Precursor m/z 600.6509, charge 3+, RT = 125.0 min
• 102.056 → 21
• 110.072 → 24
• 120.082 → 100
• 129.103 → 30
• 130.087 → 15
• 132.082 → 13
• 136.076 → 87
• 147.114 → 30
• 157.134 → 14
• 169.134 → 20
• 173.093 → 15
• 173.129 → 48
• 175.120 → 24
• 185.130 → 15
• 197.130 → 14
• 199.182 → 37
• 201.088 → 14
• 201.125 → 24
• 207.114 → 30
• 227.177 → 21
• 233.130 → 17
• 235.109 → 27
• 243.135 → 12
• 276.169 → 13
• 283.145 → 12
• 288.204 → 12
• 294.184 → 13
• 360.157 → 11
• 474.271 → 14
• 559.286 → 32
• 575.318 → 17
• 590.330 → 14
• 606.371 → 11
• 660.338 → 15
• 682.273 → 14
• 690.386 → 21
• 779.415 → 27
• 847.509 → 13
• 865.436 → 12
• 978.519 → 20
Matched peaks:
imm F	120.082
y1-H2O	129.103
y1	147.114
imm H	110.072
y1-NH3	130.087
y2	294.184
y9	847.509
y6	606.371
Rank 1: HDDLNSVTAGALAGALFK
Estimated probability: 90%
PTMs: none; Chemical formula: C79H126N22O26; Theoretical neutral mass: 1798.9214 Da; Matched intensity: 26%; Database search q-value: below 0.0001; Source protein: Mitochondrial import inner membrane translocase subunit TIM23 (TIM23, Q59YG5); Position in protein: 170-187; Measured neutral mass: 1798.931 Da

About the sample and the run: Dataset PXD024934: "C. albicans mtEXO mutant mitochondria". The sample material stems from Candida albicans. Sample details: material: isolated mitochondria; extract: FASP trypsin digest. The proteins underwent trypsin digestion. Acquired on LTQ Orbitrap Elite with HCD.